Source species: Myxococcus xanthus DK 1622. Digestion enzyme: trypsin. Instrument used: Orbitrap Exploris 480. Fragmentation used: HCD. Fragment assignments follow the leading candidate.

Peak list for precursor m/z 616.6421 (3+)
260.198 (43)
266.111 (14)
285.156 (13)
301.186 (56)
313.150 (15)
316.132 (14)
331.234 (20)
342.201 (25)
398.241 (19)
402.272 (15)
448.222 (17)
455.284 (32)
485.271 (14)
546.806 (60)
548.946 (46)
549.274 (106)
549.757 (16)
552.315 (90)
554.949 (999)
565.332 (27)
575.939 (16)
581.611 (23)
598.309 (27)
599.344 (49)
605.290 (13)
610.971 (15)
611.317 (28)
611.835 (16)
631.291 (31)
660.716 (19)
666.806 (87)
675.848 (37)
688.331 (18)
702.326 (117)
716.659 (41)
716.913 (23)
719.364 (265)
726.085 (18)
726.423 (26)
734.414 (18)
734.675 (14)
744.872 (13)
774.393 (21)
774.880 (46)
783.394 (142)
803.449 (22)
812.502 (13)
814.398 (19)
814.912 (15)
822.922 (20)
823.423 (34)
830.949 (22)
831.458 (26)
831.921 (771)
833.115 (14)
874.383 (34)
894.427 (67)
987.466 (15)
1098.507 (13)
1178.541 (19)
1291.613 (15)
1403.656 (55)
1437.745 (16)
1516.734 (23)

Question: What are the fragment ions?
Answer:
260.198 → y2 +IK
331.234 → y3 +A
402.272 → y4 +A
565.332 → y5 +Y
546.806 → y9²⁺
675.848 → y11²⁺ +EE
719.364 → y12²⁺ +S
783.394 → y13²⁺ +Q
831.921 → y14²⁺ +P
554.949 → y14³⁺
774.393 → y13-H2O²⁺
774.880 → y13-NH3²⁺
822.922 → y14-H2O²⁺
266.111 → b3-NH3
610.971 → parent-NH3³⁺
313.150 → int. PQS
823.423 → y14-H2O²⁺ M+1

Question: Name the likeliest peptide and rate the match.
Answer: ANPQSEEERELYAAIK [99%]